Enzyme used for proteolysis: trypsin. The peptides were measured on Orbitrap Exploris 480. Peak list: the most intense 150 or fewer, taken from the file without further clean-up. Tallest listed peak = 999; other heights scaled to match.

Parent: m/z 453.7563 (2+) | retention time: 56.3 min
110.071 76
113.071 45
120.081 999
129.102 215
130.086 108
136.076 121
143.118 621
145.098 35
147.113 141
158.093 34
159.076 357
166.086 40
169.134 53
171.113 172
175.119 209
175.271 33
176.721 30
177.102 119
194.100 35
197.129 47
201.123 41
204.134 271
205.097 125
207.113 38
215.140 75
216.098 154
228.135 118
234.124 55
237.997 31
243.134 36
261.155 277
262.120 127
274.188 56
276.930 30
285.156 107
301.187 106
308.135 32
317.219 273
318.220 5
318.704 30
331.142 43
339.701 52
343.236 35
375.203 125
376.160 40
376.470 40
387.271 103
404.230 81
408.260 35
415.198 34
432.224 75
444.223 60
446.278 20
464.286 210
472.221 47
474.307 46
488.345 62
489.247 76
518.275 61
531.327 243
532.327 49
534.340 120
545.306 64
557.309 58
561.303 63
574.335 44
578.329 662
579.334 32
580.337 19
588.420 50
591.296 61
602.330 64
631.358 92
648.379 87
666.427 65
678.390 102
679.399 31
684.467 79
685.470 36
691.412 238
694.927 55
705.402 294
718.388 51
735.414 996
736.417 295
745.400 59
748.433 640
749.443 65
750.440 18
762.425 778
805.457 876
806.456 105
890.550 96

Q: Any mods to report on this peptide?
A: No reportable modification.

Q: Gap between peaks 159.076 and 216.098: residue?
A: The residue matching the gap of 57.022 is glycine (G), residue mass 57.021.

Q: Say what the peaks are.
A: 147.113 (y1 +K) | 204.134 (y2 +G) | 317.219 (y3 +L) | 464.286 (y4 +F) | 578.329 (y5 +N) | 691.412 (y6 +I) | 748.433 (y7 +G) | 805.457 (y8 +G) | 159.076 (b2 +TG) | 216.098 (b3 +G) | 129.102 (y1-H2O) | 130.086 (y1-NH3) | 446.278 (y4-H2O) | 561.303 (y5-NH3) | 228.135 (internal GGI) | 285.156 (internal GIN) | 375.203 (internal INF) | 432.224 (internal GINF) | 120.081 (immonium F) | 318.220 (y3 M+1) | 579.334 (y5 M+1) | 580.337 (y5 M+2) | 749.443 (y7 M+1) | 750.440 (y7 M+2) | 806.456 (y8 M+1)

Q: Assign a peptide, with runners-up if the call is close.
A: TGGINFLGK [very strong]

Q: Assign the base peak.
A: The signal at m/z 120.081 is annotated immonium F: the immonium ion of phenylalanine.

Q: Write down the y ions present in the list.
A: y1, y2, y3, y4, y5, y6, y7 and y8.

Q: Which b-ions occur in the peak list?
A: b2 and b3.